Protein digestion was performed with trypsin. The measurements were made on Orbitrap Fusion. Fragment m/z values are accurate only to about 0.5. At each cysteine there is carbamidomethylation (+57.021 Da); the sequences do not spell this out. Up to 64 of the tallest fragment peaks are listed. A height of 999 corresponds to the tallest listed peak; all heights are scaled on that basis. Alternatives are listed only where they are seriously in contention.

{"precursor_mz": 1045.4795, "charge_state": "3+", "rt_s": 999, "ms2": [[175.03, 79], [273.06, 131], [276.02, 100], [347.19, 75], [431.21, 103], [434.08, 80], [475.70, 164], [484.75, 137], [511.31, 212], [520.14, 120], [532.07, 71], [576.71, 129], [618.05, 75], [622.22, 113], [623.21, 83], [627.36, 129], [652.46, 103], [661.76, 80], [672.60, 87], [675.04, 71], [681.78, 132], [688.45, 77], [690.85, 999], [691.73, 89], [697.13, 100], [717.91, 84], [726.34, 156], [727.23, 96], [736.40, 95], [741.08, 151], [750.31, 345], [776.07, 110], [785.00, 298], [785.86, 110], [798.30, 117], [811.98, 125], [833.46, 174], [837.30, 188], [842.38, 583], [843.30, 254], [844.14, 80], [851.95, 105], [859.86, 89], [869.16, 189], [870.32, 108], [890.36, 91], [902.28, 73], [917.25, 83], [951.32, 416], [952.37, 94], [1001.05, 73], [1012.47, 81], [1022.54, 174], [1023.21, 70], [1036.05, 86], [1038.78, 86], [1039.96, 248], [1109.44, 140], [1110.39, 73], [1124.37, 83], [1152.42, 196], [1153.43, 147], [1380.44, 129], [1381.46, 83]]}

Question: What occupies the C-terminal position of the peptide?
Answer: R, arginine.

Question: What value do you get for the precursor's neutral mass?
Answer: Using (m/z − 1.00728) × 3, the mass is 3133.417 Da.

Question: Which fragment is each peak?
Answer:
ion	m/z
y1 +R	175.03
y4 +SAT	434.08
y6 +ST	622.22
y8 +GA	750.31
y9 +S	837.30
y10 +N	951.32
y11 +A	1022.54
y12 +S	1109.44
y15 +PSS	1380.44
y15^2	690.85
y16^2 +A	726.34
b11^2	484.75
b12^2 +A	520.14
b13 +I	1152.42
b13^2	576.71
b14^2 +T	627.36
b19^2	842.38
b19-H2O^2	833.46
y2 or b6^2	276.02
b18-NH3^2 or b18-H2O^2	798.30
y10 iso1	952.37
y12 iso1	1110.39
b13 iso1	1153.43
y15 iso1	1381.46

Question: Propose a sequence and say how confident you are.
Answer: DPGHSGTSAASAITSASNAAPSSSANSGASTSATR
How sure: 99%

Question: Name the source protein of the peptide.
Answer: E3 ubiquitin-protein ligase RING1 (Sce, Q9VB08, Drosophila melanogaster), residues 218 to 252.

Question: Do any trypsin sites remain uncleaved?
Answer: No, none.

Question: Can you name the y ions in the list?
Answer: y1, y4, y6, y8, y9, y10, y11, y12, y15 and y16.